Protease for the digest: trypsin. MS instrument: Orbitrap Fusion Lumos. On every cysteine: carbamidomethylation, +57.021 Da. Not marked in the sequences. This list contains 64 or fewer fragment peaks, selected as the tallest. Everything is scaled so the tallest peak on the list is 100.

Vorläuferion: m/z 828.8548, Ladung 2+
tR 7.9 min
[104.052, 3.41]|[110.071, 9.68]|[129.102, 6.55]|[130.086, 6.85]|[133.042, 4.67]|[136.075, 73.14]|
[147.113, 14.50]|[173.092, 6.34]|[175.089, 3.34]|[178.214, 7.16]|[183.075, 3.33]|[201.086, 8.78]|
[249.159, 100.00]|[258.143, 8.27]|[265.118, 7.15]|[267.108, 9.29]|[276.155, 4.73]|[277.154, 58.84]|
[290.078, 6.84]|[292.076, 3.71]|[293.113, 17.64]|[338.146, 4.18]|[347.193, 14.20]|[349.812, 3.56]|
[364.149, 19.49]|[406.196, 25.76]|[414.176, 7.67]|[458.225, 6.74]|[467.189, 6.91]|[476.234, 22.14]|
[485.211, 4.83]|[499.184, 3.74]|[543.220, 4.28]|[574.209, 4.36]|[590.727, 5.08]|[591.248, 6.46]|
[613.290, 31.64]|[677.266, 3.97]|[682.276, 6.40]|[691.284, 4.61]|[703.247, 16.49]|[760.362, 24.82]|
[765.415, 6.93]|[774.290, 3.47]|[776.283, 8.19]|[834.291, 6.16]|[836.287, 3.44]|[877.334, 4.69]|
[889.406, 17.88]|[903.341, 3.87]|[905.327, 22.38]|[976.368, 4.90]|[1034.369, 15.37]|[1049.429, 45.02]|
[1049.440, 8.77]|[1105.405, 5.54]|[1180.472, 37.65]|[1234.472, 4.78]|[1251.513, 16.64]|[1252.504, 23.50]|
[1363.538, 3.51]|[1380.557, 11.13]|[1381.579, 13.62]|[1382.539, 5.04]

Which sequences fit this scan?
  LYEAMCEFHEAEK - 0.99

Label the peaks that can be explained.
M immonium = 104.05 | H immonium = 110.07 | y1-H2O+ = 129.10 | y1-NH3+ = 130.09 | C(cam) immonium = 133.04 | Y immonium = 136.08 | y1+ = 147.11 | int. EA-CO = 173.09 | int. EA-H2O = 183.08 | int. EA = 201.09 | a2+ = 249.16 | y2-H2O+ = 258.14 | int. YE-CO = 265.12 | int. HE = 267.11 | y2+ = 276.16 | b2+ = 277.15 | int. CE = 290.08 | int. MC = 292.08 | int. YE = 293.11 | int. HEA = 338.15 | y3+ = 347.19 | int. YEA = 364.15 | b3+ = 406.20 | int. EFH = 414.18 | y4-H2O+ = 458.23 | int. HEAE = 467.19 | y4+ = 476.23 | int. FHEA = 485.21 | int. EFHE = 543.22 | int. CEFH = 574.21 | b9++ = 591.25 | y5+ = 613.29 | b11-H2O++ = 682.28 | b11++ = 691.28 | y6+ = 760.36 | y7+ = 889.41 | y8+ = 1049.44 | y9+ = 1180.47 | y10-NH3+ = 1234.47 | y10+ = 1251.51 | b11-H2O+ = 1363.54 | y11+ = 1380.56

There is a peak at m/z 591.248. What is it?
The ion b9++ gives the peak at m/z 591.248; it corresponds to the first 9 residues (LYEAMCEFH), charge 2+.

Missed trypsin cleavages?
Count: 0.

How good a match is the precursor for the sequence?
The calculated m/z is 828.8553, so the error is -0.6 ppm.

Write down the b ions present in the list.
b2, b3, b9 and b11.